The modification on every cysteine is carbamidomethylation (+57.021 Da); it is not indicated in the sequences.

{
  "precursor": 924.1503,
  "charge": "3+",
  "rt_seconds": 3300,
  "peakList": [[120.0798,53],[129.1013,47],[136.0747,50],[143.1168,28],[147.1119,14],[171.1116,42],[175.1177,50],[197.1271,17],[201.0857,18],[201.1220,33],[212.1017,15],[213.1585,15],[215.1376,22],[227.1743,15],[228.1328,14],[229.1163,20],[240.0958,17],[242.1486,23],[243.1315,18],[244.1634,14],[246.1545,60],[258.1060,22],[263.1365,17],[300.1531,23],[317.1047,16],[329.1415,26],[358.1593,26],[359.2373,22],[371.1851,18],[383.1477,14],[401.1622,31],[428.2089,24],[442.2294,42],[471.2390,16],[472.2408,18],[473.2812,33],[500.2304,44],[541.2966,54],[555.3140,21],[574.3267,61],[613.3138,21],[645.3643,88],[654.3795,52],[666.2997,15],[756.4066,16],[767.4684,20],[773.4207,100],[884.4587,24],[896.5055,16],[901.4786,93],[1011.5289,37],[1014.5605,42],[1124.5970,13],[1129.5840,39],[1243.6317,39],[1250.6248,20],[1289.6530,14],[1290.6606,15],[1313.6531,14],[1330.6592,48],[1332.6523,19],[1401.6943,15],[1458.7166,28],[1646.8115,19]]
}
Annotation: 175.1177 -> y1 +R | 246.1545 -> y2 +A | 359.2373 -> y3 +I | 473.2812 -> y4 +N | 574.3267 -> y5 +T | 645.3643 -> y6 +A | 773.4207 -> y7 +Q | 901.4786 -> y8 +Q | 1014.5605 -> y9 +L | 1129.5840 -> y10 +D | 1243.6317 -> y11 +N | 1330.6592 -> y12 +S | 1401.6943 -> y13 +A | 1458.7166 -> y14 +G | 1646.8115 -> y16 +ST | 171.1116 -> b2 +VA | 300.1531 -> b3 +E | 428.2089 -> b4 +Q | 541.2966 -> b5 +L | 654.3795 -> b6 +I | 767.4684 -> b7 +L | 896.5055 -> b8 +E | 1011.5289 -> b9 +D | 884.4587 -> y8-17 | 613.3138 -> y11-18^2 | 143.1168 -> a2 | 201.0857 -> internal AE | 201.1220 -> internal IS | 215.1376 -> internal LE-28 | 227.1743 -> internal LI | 228.1328 -> internal NI | 229.1163 -> internal DI | 240.0958 -> internal EQ-18 | 242.1486 -> internal QL | 243.1315 -> internal LE | 258.1060 -> internal EQ | 317.1047 -> internal SND | 329.1415 -> internal AEQ | 358.1593 -> internal LED | 442.2294 -> internal AEQL | 471.2390 -> internal ILED
Best hit: VAEQLILEDISTGASNDLQQATNIAR
Reliability: firm
PTMs: none
Elemental formula: C116H196N34O44
Matched intensity: 73%
Bonds covered: 23 of 25

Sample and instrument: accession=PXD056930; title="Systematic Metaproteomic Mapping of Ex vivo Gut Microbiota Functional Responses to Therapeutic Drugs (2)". Sample details: organism: human gut metagenome; material: feces (ex vivo cultured gut microbiota). The digest was prepared with trypsin. Fragmentation: HCD; instrument: Orbitrap Exploris 480.